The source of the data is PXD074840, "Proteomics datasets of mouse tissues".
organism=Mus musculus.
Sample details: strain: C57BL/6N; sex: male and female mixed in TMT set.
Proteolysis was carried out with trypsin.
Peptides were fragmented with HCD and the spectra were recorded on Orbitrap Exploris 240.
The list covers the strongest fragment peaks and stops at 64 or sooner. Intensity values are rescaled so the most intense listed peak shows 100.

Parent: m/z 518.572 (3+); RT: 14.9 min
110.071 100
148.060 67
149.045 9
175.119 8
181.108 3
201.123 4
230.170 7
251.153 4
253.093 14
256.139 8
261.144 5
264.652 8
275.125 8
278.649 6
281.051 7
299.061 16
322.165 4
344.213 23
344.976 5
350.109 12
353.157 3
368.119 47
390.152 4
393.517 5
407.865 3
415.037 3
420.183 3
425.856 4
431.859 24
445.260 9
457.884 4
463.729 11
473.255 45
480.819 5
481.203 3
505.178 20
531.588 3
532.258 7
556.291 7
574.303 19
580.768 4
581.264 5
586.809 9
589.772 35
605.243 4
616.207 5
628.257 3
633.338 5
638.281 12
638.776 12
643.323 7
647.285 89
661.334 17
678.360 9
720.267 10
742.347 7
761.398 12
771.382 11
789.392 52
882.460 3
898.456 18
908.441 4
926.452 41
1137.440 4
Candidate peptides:
#1 (tmt)-NETSQHHDDLE [0.99]
Modified residues: a TMT 6/10/11-plex tag on the N-terminus | Elemental formula: C60[13C]4H97N18[15N]O26 | Bonds covered: 10 of 10 | From protein: Vimentin (Vim, P20152) | Location: 456-466 | Protein's organism: Mus musculus | Observed mass: 1552.694 Da
Fragment matches: 110.071 = imm(H); 148.060 = y1; 230.170 = intact tag; 253.093 = internal HD; 261.144 = y2; 275.125 = internal HH; 344.213 = b1; 353.157 = internal SQH; 368.119 = internal HDD; 390.152 = internal HHD; 445.260 = a2; 463.729 = b6++; 473.255 = b2; 481.203 = internal HDDL; 505.178 = internal HHDD; 532.258 = b7++; 556.291 = b3-H2O; 574.303 = b3; 580.768 = b8-H2O++; 581.264 = b8-NH3++; 589.772 = b8++; 628.257 = y5; 633.338 = a4; 638.281 = b9-H2O++; 638.776 = b9-NH3++; 643.323 = b4-H2O; 647.285 = b9++; 661.334 = b4; 761.398 = a5; 771.382 = b5-H2O; 789.392 = b5; 898.456 = a6; 908.441 = b6-H2O; 926.452 = b6